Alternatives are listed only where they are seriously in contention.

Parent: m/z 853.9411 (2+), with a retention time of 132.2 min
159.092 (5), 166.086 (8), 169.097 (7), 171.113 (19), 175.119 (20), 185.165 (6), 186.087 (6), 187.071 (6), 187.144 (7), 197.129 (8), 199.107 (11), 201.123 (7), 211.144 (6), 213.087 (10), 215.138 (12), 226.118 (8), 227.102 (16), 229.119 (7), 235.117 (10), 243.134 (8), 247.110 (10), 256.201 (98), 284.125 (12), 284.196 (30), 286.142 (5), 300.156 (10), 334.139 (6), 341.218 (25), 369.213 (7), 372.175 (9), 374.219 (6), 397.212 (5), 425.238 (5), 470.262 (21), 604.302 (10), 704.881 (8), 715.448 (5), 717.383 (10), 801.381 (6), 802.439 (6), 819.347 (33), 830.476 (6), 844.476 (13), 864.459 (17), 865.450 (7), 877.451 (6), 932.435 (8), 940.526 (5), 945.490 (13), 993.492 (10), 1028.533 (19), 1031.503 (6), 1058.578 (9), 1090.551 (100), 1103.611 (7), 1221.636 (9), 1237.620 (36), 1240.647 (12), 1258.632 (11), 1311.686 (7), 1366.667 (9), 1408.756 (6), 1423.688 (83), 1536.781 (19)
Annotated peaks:
y1 175.12
y3 374.22
y5 604.30
y6 717.38
y7 864.46
y8 993.49
y9 1090.55
y10 1237.62
y11 1366.67
y12 1423.69
y13 1536.78
b1 171.11
b2 284.20
b3 341.22
b4 470.26
a2 256.20
internal GE 187.07
internal LT-CO 187.14
internal LT-H2O 197.13
internal PE-CO 199.11
internal LT 215.14
internal PE 227.10
internal LGE 300.16
internal GEF 334.14
Sequence: [Carbamidomethyl]-ILGEFPEFLTEAQR
P(correct): 0.85
Other candidates: none of these 0.15
Modifications: carbamidomethylation on the N-terminus; Intensity explained: 63%; Bonds covered: 11 of 13; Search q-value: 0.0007; Protein: Isocitrate dehydrogenase [NADP] (icdA, Q1LGX5); Observed mass: 1705.868 Da; Order taken from the database: T10-E11, A12-Q13

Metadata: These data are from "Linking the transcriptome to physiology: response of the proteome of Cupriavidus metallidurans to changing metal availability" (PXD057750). The sample under study is from Cupriavidus metallidurans CH34. Recorded for this sample: medium: Tris-buffered mineral salt medium with sodium gluconate. Protease for the digest: trypsin. Measured on Orbitrap Exploris 480 (HCD).